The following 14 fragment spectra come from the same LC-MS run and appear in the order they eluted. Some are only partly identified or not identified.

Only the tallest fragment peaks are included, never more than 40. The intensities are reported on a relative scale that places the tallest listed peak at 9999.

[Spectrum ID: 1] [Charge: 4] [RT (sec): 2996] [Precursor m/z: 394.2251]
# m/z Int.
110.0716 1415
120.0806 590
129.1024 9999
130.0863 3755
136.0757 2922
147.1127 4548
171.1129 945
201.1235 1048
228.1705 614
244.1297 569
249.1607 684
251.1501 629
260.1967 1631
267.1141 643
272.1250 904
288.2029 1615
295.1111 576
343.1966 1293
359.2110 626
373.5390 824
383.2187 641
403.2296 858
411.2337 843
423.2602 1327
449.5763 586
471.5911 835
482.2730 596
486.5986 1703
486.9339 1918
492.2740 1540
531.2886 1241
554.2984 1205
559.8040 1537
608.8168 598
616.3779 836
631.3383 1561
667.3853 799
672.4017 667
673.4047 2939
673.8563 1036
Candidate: VKDIH[+57.0215]EKIMYIK [0.35] or VKDIHEK[+57.0215]IMYIK [0.30] or VKDIHE[+57.0215]KIMYIK [0.10]
The peaks do not settle the modification site.
Measured neutral mass: 1572.871 Da
Fragment matches, taking the likeliest candidate:
110.0716: imm. H
129.1024: y1-H2O
130.0863: y1-NH3
136.0757: imm. Y
147.1127: y1
228.1705: b2
244.1297: int KD
260.1967: y2
267.1141: int MY-CO
295.1111: int MY
343.1966: b3
373.5390: y8³⁺
411.2337: y9³⁺
423.2602: y3
449.5763: y10³⁺
492.2740: y11³⁺
554.2984: y4
559.8040: y8²⁺
667.3853: y5
673.8563: y10²⁺

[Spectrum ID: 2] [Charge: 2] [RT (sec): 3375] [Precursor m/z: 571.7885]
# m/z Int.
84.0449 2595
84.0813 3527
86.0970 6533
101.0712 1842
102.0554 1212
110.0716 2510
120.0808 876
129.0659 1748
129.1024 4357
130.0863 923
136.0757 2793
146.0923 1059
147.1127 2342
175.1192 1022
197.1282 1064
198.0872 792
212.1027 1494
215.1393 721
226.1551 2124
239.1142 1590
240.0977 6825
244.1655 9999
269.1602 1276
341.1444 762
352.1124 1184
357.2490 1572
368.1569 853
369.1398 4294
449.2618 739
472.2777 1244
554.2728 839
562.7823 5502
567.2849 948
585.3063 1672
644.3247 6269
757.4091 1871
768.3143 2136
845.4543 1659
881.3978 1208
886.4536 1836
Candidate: QQEIGDDLPK [0.99]
Modifications: none; Organism: Nematostella vectensis; Measured neutral mass: 1141.562 Da; Order taken from the database: G5-D6
Fragment matches:
84.0449: imm. E-H2O
84.0813: imm. K-NH3
86.0970: imm. L/I
101.0712: a1
102.0554: imm. E
129.1024: y1-H2O
130.0863: y1-NH3
147.1127: y1
226.1551: y2-H2O
239.1142: b2-H2O
240.0977: b2-NH3
244.1655: y2
357.2490: y3
368.1569: b3-H2O
369.1398: b3-NH3
472.2777: y4
562.7823: parent-H2O²⁺
644.3247: y6
757.4091: y7
768.3143: b7-H2O
881.3978: b8-H2O
886.4536: y8

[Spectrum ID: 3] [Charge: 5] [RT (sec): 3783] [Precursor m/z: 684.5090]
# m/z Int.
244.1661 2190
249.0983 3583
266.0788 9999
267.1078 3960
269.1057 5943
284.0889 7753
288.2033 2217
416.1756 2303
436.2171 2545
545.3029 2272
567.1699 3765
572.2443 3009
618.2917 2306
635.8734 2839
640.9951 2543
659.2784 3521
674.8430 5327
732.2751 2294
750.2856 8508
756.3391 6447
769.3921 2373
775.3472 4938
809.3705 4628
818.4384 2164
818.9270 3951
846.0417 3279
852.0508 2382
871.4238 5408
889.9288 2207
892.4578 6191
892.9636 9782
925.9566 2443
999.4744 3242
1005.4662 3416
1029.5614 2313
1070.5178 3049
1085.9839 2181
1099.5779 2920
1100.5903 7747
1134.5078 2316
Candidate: HTSYTC[+57.0215]IGATGPC[+57.0215]C[+57.0215]ATLHYGHAGAPNDQEIR as its M+3 isotope [0.90]
Modifications: carbamidomethylation on C6, carbamidomethylation on C13 and carbamidomethylation on C14; Organism: Nematostella vectensis; Measured neutral mass: 3417.509 Da (M+3 peak); Order taken from the database: H1-C6, I7-T10, P12-C13, C14-A15, T16-H21, G23-A24, P25-D27, Q28-E29, I30-R31
Fragment matches:
288.2033: y2
436.2171: y7²⁺
545.3029: y4
572.2443: b5-H2O
732.2751: b6-H2O
750.2856: b6
756.3391: y20³⁺
775.3472: y21³⁺
871.4238: y7
889.9288: y16²⁺
999.4744: y9
1005.4662: y18²⁺
1070.5178: y10

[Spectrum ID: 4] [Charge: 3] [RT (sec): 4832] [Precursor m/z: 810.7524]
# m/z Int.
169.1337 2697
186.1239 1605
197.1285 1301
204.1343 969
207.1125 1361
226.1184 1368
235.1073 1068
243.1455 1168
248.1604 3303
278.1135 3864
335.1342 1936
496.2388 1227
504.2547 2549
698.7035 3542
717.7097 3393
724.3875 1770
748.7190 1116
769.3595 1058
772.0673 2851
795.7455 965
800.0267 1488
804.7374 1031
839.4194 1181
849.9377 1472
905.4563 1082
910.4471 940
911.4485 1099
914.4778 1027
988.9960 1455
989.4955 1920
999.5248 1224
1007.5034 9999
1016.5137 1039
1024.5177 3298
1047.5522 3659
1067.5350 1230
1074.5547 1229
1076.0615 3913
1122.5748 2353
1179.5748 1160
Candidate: GKPVAGSMRPDQALNNLAIYEGK as its M+1 isotope [0.35] or GKPVAGSMRPDQALN[+0.9840]NLAIYEGK [0.05]
The extra dalton could be deamidation or an isotope peak.
Measured neutral mass: 2429.235 Da (M+1 peak)
Fragment matches, taking the likeliest candidate:
186.1239: b2
204.1343: y2
496.2388: y4
748.7190: y21³⁺
988.9960: y18²⁺
989.4955: y18²⁺ 13C
1024.5177: y19²⁺
1122.5748: y21²⁺

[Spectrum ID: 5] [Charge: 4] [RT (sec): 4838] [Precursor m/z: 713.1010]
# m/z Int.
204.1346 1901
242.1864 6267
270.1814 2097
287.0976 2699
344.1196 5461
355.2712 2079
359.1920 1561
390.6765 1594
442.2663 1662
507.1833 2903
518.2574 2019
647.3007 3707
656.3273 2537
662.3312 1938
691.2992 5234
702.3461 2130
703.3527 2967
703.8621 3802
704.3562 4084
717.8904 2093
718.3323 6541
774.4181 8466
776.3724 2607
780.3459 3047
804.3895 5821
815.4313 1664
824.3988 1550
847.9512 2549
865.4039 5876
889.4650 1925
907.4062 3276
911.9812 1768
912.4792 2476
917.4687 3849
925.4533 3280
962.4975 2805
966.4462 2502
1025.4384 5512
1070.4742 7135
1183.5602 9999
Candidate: LKVQIPRPSQDNGNFQC[+57.0215]FAENAEGK as its M+2 isotope [0.85]
Modifications: carbamidomethylation on C17; Organism: Nematostella vectensis; Measured neutral mass: 2848.375 Da (M+2 peak); Order taken from the database: L1-K2, V3-N14, N21-E23, G24-K25
Fragment matches:
204.1346: y2
242.1864: b2
287.0976: int DNG
518.2574: y5
647.3007: y6
718.3323: y7
774.4181: b14²⁺
847.9512: b15²⁺
865.4039: y8
911.9812: b16²⁺
912.4792: b16²⁺ 13C
1025.4384: y9

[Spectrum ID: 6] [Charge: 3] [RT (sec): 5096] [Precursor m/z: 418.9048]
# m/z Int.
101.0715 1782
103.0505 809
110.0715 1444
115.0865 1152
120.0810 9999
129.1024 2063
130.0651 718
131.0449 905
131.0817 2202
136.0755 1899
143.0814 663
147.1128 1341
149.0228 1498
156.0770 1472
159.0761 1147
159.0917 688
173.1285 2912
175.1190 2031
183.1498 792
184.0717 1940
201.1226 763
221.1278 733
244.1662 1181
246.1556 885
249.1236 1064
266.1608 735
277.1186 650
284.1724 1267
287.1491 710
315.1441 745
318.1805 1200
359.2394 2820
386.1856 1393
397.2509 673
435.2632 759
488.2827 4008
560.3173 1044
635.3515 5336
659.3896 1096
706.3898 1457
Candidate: [+57.0215]-AWAPLVYLHK [0.70]
Measured neutral mass: 1253.693 Da
Fragment matches:
101.0715: a1
110.0715: imm. H
129.1024: y1-H2O
136.0755: imm. Y
147.1128: y1
159.0917: imm. W
266.1608: y2-H2O
284.1724: y2
287.1491: a2
315.1441: b2
386.1856: b3
397.2509: y3
435.2632: y7²⁺
560.3173: y4
659.3896: y5

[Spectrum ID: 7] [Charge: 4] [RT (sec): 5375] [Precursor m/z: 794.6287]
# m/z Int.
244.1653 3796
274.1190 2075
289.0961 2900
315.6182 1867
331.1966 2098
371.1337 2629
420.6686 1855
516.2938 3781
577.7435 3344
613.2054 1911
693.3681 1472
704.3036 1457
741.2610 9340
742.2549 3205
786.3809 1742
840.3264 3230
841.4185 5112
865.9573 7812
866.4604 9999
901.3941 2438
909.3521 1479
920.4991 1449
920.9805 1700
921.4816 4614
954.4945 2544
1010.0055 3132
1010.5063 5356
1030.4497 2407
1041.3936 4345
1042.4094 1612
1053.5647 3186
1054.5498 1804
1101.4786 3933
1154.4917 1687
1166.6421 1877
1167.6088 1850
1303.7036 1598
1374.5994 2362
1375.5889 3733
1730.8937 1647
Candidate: HMDDNQVSNIC[+57.0215]QPSSGVHIVLPSYYSPK as its M+3 isotope [0.90]
Modifications: carbamidomethylation on C11; Organism: Nematostella vectensis; Measured neutral mass: 3174.486 Da (M+3 peak); Order taken from the database: H1-N5, S8-N9, C11-Q12, P13-V17, P22-Y25, P27-K28
Fragment matches:
244.1653: y2
274.1190: int IC[+57.0215]
289.0961: int C[+57.0215]Q
331.1966: y3
371.1337: b6²⁺
420.6686: b7²⁺
577.7435: b10²⁺
613.2054: b5
693.3681: y12-NH3²⁺
741.2610: b6
840.3264: b7
841.4185: y7
865.9573: y16²⁺
866.4604: y16²⁺ 13C
909.3521: b8-H2O
920.9805: y17-H2O²⁺
921.4816: y17-NH3²⁺
954.4945: y8
1010.0055: y18²⁺
1010.5063: y18²⁺ 13C
1041.3936: b9
1053.5647: y9
1101.4786: b20-NH3²⁺
1154.4917: b10
1166.6421: y10
1303.7036: y11
1730.8937: y16

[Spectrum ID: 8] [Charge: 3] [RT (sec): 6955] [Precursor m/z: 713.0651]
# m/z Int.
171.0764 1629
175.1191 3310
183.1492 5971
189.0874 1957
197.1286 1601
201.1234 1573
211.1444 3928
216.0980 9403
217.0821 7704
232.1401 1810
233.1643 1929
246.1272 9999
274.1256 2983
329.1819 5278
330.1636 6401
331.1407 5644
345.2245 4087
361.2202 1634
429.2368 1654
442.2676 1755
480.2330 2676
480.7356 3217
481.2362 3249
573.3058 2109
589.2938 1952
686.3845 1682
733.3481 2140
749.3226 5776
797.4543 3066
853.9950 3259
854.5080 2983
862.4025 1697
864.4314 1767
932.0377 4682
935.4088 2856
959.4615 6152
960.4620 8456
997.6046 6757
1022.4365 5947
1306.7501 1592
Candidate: C[+57.0215]LGVLSTVATHPSLLAIVER as its M+1 isotope [0.90]
Modifications: carbamidomethylation on C1; Organism: Nematostella vectensis; Measured neutral mass: 2136.173 Da (M+1 peak); Order taken from the database: C1-L2, S6-V8, A9-H11, P12-E19
Fragment matches:
175.1191: y1
246.1272: a2
274.1256: b2
331.1407: b3
442.2676: y8-NH3²⁺
797.4543: y15²⁺
853.9950: y16²⁺
932.0377: y18²⁺
997.6046: y9
1306.7501: y12

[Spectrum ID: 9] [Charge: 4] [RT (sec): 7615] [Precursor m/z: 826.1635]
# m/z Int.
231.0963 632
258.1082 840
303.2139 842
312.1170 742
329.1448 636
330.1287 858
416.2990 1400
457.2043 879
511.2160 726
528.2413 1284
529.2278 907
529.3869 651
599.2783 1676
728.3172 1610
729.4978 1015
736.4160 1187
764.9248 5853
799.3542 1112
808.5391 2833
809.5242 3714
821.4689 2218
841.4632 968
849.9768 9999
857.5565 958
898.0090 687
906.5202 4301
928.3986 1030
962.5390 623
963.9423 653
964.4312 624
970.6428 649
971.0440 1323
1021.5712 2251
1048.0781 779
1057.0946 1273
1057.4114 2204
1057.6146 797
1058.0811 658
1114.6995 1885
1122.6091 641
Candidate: AQQEAAEAEEMATELGLGNNEGSLQSLILKR as its M+1 isotope [0.99]
Modifications: none; Organism: Nematostella vectensis; Measured neutral mass: 3300.625 Da (M+1 peak); Order taken from the database: A1-E4, N19-E21, G22-S23, S26-L27, K30-R31
Fragment matches:
231.0963: int TE
258.1082: int QE
303.2139: y2
312.1170: int EAE-H2O
329.1448: int QEA
330.1287: int EAE
416.2990: y3
457.2043: b4
511.2160: b5-NH3
528.2413: b5
529.3869: y4
599.2783: b6
728.3172: b7
729.4978: y6
736.4160: y13²⁺
764.9248: y14²⁺
799.3542: b8
821.4689: y15²⁺
841.4632: y16-NH3²⁺
849.9768: y16²⁺
857.5565: y7
898.0090: y17-NH3²⁺
906.5202: y17²⁺
928.3986: b9
962.5390: y18-NH3²⁺
970.6428: y8
971.0440: y18²⁺
1021.5712: y19²⁺
1048.0781: y20-H2O²⁺
1057.0946: y20²⁺
1114.6995: y10
1122.6091: y21²⁺

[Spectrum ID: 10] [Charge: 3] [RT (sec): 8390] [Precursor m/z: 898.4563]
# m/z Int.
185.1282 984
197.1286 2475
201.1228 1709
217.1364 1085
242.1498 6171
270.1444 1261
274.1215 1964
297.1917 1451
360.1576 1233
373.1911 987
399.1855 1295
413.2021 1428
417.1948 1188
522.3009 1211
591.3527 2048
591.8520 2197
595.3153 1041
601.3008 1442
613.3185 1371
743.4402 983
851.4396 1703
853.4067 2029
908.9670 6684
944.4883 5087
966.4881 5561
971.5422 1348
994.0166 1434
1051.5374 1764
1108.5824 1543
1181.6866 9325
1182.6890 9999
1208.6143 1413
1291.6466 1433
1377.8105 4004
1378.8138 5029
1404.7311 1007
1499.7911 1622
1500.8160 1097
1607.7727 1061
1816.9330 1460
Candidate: none found
Measured neutral mass: 2692.347 Da

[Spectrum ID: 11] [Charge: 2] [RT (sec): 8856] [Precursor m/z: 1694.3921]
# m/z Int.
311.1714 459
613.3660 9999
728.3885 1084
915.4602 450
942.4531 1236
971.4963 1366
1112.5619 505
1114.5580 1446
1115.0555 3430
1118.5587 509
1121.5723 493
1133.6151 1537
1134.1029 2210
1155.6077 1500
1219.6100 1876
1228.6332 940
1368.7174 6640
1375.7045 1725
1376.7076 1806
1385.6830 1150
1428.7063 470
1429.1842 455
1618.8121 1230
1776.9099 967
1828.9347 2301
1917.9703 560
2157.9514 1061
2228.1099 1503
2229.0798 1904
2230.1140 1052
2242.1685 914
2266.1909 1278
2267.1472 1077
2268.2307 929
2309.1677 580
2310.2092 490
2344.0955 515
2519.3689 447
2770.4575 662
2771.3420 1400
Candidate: ARIM[+15.9949]KGISAVDPSQSPLGWGVTFGWDPELVR as its M+2 isotope [0.90]
Modifications: oxidation on M4; Measured neutral mass: 3386.770 Da (M+2 peak); Order taken from the database: A1-K5, G6-D11, P12-S15, P16-L17, G18-W19, G20-V21, G24-W25, P27-R31
Fragment matches:
613.3660: y5
728.3885: y6
971.4963: y8
1114.5580: y20²⁺
1115.0555: y20²⁺ 13C
1118.5587: y9
1219.6100: y10
1375.7045: y12
1376.7076: y12 13C
1385.6830: y26²⁺
1618.8121: y14
1828.9347: y16
2228.1099: y20

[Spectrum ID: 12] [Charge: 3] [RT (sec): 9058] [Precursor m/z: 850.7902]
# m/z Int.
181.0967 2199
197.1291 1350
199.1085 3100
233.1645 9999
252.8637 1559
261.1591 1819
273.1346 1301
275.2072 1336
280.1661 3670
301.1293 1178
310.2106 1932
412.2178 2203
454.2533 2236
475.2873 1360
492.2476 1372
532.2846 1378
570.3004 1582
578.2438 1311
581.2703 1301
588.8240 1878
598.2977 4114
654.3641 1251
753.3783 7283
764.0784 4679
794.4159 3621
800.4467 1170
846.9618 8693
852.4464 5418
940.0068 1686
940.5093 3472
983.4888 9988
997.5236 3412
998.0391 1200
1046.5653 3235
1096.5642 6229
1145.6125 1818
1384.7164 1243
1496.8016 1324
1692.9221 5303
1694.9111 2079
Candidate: no confident match
Measured neutral mass: 2549.349 Da

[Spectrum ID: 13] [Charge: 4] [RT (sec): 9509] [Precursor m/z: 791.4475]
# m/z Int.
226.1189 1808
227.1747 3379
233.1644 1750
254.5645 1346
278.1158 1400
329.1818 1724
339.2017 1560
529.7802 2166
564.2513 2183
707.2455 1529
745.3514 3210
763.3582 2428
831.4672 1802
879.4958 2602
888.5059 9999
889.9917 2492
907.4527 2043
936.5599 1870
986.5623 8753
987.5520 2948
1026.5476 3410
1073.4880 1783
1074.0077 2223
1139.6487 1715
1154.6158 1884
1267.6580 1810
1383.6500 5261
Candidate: QSVFDSVIVTIPVPQILGLTGTIHDLAQAK as its M+2 isotope [0.60]
Measured neutral mass: 3161.761 Da (M+2 peak)
Fragment matches:
226.1189: int PQ
227.1747: int IL
329.1818: y3-NH3
339.2017: int PQI
745.3514: b7-H2O
763.3582: b7
831.4672: y16-NH3²⁺
879.4958: y17-H2O²⁺
888.5059: y17²⁺
986.5623: y19²⁺
1154.6158: y11

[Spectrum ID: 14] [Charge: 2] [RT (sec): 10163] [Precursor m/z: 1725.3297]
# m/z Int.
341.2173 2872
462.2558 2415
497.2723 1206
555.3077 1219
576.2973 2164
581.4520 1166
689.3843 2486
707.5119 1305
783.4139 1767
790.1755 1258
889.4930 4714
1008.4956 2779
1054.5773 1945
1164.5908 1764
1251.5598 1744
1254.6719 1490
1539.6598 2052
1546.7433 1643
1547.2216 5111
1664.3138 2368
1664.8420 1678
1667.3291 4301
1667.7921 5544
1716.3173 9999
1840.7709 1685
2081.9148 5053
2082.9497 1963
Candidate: DIKPETVGTIAEILQDWC[+57.0215]QSC[+57.0215]DSILNSIDK as its M+1 isotope [0.45] or DIKPETVGTIAEILQ[+0.9840]DWC[+57.0215]QSC[+57.0215]DSILNSIDK [0.40]
The extra dalton could be deamidation or an isotope peak.
Organism: Nematostella vectensis; Measured neutral mass: 3448.645 Da (M+1 peak)
Fragment matches, taking the likeliest candidate:
341.2173: int ILN
462.2558: y4
576.2973: y5
689.3843: y6
783.4139: b7
889.4930: y8
1054.5773: b10
1254.6719: b12
1539.6598: y13
1546.7433: y27²⁺
1667.3291: y29²⁺
1716.3173: parent-NH3²⁺
1840.7709: y15
2081.9148: y17

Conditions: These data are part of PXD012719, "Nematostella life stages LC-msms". Sample origin: Nematostella vectensis. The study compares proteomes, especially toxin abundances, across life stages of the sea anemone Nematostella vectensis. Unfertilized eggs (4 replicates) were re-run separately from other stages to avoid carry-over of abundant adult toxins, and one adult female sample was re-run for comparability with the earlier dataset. The proteins had been digested by trypsin. Instrument: Q Exactive, HCD.